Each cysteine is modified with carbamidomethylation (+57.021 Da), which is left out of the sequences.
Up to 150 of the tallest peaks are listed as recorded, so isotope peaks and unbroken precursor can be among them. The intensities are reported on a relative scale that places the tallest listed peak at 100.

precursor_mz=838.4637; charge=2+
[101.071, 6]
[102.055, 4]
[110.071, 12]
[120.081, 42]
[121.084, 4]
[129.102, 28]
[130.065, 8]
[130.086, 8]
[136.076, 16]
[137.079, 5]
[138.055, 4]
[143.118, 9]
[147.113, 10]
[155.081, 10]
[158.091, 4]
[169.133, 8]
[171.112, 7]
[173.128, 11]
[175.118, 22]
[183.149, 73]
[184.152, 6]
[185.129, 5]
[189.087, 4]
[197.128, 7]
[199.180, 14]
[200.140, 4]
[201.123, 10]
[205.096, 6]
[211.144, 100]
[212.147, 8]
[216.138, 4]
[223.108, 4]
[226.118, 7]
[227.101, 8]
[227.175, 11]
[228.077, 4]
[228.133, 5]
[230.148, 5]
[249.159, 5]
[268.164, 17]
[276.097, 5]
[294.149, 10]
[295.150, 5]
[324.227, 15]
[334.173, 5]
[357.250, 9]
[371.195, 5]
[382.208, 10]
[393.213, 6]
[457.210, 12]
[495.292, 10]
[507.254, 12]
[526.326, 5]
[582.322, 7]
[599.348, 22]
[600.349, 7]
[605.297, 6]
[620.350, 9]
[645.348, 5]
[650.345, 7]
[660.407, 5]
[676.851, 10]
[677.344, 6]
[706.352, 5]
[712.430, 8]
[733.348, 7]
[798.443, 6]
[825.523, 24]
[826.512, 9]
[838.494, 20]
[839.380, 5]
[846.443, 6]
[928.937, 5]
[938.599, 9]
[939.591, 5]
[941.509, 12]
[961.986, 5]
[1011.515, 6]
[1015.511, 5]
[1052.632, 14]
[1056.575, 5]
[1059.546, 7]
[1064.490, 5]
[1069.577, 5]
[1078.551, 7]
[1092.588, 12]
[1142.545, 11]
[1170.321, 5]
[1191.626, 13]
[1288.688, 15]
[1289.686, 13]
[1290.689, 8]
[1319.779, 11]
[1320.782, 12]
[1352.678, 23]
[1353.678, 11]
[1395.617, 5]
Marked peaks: y1 +K at 147.113; y2 +M(ox) at 294.149; y3 +V at 393.213; y4 +N at 507.254; y5 +L at 620.350; y8 +DYI at 1011.515; y9 +M at 1142.545; y11 +PL at 1352.678; y11++ at 676.851; b2 +IP at 211.144; b3 +I at 324.227; b9 at 1056.575; y1-H2O at 129.102; y1-NH3 at 130.086; y2-CH4SO at 230.148; y9-CH4SO at 1078.551; y11-CH4SO at 1288.688; a2 at 183.149; int(PLMD) at 457.210; imm Y at 136.076; imm Y 13C at 137.079; a2 13C at 184.152; b2 13C at 212.147; y11-CH4SO 13C at 1289.686; y11-CH4SO 13C2 at 1290.689; y11 13C at 1353.678
Assignment: IPIPLMDYILNVM(ox)K, confident, 99%
Mods: oxidation on M13
Molecular formula: C78H130N16O20S2
Calculated monoisotopic mass: 1674.9089 Da
Share of listed intensity explained: 42%
Bonds covered: 9 of 13
Protein match: E3 ubiquitin-protein ligase HUWE1 (HUWE1, Q7Z6Z7)
Taxon: Homo sapiens
Measured neutral mass: 1674.913 Da
Stretches of unproven order: I1-P2, P4-L5, D7-I9

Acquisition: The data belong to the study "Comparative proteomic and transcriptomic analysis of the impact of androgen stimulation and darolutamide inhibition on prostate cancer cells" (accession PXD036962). The sample is from Homo sapiens. Conditions of this sample: strain: VCaP; material: prostate cancer cell line. Digestion protease: trypsin. Which instrument and fragmentation? Q Exactive Plus and HCD.